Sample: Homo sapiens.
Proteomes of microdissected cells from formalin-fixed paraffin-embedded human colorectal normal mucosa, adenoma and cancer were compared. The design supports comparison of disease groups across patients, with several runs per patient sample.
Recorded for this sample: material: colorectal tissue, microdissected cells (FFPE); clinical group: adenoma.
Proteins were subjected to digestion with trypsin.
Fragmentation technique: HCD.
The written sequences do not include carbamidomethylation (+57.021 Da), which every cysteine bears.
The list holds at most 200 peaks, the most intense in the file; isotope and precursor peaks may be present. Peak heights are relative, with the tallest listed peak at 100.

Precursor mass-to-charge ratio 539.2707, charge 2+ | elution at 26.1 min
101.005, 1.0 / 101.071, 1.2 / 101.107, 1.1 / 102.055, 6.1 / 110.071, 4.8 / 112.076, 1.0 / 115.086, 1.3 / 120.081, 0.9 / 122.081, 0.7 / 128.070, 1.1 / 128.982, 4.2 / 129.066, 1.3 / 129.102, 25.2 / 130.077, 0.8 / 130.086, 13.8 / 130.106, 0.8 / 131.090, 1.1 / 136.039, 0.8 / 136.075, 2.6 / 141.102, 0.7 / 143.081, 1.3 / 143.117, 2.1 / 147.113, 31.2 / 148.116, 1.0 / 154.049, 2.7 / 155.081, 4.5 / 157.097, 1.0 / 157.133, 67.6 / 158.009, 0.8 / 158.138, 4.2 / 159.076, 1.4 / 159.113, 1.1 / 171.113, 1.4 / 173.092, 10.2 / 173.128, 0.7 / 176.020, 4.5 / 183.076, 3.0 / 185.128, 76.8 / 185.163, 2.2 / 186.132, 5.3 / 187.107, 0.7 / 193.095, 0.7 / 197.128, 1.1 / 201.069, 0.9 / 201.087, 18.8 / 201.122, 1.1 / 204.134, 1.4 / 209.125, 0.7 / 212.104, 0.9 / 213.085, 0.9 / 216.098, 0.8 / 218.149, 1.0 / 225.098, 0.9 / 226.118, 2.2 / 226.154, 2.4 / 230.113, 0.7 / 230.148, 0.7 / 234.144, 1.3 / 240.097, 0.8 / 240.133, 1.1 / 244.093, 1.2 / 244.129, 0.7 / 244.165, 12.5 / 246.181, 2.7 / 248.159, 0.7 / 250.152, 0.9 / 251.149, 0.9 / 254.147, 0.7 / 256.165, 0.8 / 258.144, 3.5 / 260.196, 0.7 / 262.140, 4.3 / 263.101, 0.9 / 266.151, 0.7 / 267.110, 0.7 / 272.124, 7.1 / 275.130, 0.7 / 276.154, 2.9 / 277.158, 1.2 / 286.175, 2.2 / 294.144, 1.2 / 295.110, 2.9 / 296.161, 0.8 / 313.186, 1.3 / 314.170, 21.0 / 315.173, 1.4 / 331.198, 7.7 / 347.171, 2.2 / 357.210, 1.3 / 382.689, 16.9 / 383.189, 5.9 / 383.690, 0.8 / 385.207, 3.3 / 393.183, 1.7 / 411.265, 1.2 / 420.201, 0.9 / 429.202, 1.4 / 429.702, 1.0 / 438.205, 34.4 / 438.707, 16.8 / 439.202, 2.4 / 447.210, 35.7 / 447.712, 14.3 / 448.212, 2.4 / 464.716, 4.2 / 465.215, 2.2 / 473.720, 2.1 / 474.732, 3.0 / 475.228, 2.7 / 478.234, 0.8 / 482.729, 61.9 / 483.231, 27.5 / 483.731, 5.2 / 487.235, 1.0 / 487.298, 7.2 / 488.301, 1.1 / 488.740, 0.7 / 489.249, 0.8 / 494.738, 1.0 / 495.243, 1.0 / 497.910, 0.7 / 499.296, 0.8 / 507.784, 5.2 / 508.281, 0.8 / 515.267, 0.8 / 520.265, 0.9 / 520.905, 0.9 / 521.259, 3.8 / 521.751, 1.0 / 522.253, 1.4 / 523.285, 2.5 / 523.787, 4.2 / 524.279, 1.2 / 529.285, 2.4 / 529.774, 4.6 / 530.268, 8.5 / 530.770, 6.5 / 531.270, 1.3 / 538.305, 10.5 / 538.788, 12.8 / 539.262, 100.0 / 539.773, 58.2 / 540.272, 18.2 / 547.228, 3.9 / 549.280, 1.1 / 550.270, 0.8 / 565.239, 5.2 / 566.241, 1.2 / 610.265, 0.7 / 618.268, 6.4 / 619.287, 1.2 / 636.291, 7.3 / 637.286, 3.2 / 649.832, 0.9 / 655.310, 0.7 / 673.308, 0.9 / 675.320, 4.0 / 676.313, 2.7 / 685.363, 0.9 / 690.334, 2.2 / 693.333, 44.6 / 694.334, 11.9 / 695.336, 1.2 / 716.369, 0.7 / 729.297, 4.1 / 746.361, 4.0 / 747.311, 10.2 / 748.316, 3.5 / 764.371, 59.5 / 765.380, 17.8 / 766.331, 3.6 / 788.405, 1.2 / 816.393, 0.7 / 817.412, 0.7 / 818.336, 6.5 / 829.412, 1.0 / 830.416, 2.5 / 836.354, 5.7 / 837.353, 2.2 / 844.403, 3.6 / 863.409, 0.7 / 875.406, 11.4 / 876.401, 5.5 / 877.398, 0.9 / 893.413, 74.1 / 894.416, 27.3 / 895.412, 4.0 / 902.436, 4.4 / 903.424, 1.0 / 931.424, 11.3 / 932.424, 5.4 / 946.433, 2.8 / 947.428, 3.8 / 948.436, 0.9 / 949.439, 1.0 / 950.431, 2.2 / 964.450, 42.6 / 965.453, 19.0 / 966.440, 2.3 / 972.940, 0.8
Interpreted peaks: [(147.113, "y1"), (262.140, "y2"), (393.183, "y3"), (549.280, "y4"), (693.333, "y6"), (347.171, "y6++"), (764.371, "y7"), (382.689, "y7++"), (893.413, "y8"), (447.210, "y8++"), (964.450, "y9"), (482.729, "y9++"), (185.128, "b2"), (314.170, "b3"), (385.207, "b4"), (685.363, "b7"), (931.424, "b9"), (129.102, "y1-H2O"), (130.086, "y1-NH3"), (244.129, "y2-H2O"), (531.270, "y4-H2O"), (619.287, "y5-NH3"), (675.320, "y6-H2O"), (676.313, "y6-NH3"), (746.361, "y7-H2O"), (875.406, "y8-H2O"), (438.205, "y8-H2O++"), (946.433, "y9-H2O"), (947.428, "y9-NH3"), (473.720, "y9-H2O++"), (296.161, "b3-H2O"), (157.133, "a2"), (286.175, "a3"), (530.268, "precursor-H2O++"), (101.071, "int(AG-CO)"), (129.066, "int(AG)"), (173.092, "int(AE-CO)"), (183.076, "int(AE-H2O)"), (201.087, "int(AE)"), (216.098, "int(AGS)"), (272.124, "int(AEA)"), (101.107, "K immonium"), (102.055, "E immonium"), (130.106, "y1-H2O isotope"), (131.090, "y1-NH3 isotope"), (148.116, "y1 isotope"), (158.138, "a2 isotope"), (186.132, "b2 isotope"), (315.173, "b3 isotope"), (383.189, "y7++ isotope"), (383.690, "y7++ 2nd isotope"), (438.707, "y8-H2O++ isotope"), (447.712, "y8++ isotope"), (448.212, "y8++ 2nd isotope"), (483.231, "y9++ isotope"), (483.731, "y9++ 2nd isotope"), (530.770, "precursor-H2O++ isotope"), (694.334, "y6 isotope"), (695.336, "y6 2nd isotope"), (765.380, "y7 isotope"), (894.416, "y8 isotope"), (895.412, "y8 2nd isotope"), (932.424, "b9 isotope"), (948.436, "y9-NH3 isotope"), (949.439, "y9-NH3 2nd isotope"), (965.453, "y9 isotope")]
Best candidate: IAEAGSRMDK (prob. 99%)
Modifications: none
Bonds covered: 8 of 9
Neutral mass: 1076.527 Da